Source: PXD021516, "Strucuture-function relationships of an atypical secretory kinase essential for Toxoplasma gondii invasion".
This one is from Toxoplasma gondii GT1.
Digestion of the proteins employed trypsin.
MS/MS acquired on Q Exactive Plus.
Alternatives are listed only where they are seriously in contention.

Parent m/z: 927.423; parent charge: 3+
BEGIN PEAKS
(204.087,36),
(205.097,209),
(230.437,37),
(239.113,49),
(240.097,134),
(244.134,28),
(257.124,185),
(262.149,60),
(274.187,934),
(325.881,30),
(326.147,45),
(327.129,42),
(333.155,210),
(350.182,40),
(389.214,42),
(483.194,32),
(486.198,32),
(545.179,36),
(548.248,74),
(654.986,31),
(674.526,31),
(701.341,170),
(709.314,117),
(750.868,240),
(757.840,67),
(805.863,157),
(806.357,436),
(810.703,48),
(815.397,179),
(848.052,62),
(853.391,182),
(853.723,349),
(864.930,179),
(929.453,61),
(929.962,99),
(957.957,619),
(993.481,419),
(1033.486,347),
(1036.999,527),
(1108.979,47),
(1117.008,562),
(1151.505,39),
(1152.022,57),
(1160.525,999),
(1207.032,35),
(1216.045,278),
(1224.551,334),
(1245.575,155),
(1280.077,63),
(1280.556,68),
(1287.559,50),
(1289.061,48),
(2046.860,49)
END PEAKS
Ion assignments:
| m/z | ion |
|---|---|
| 205.097 | b2 |
| 257.124 | internal-QQ |
| 274.187 | y2 |
| 333.155 | b3 |
| 389.214 | y3 |
| 548.248 | b5 |
| 701.341 | y13++ |
| 750.868 | y14++ |
| 815.397 | y15++ |
| 864.930 | y16++ |
| 929.453 | y17++ |
| 929.962 | y17++ M+1 |
| 957.957 | y18++ |
| 993.481 | y19++ |
| 1033.486 | y10 |
| 1036.999 | y20++ |
| 1117.008 | y21++ |
| 1151.505 | y22-H2O++ |
| 1152.022 | y22-NH3++ |
| 1160.525 | y22++ |
| 1216.045 | y23-NH3++ |
| 1224.551 | y23++ |
| 1245.575 | y12 |
| 1280.077 | y24-NH3++ |
Matches: {"GFQQSC[Carbamidomethyl]SAGEVEVRPDGSASVNEDVR": "almost certain"}
Elemental formula: C112H178N36O45S | Monoisotopic mass: 2779.2467 Da | Matched intensity: 75% | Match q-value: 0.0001 | Measured neutral mass: 2779.247 Da | Residues the ladder does not order: G1-F2, P15-D16, G17-E23, V25-R26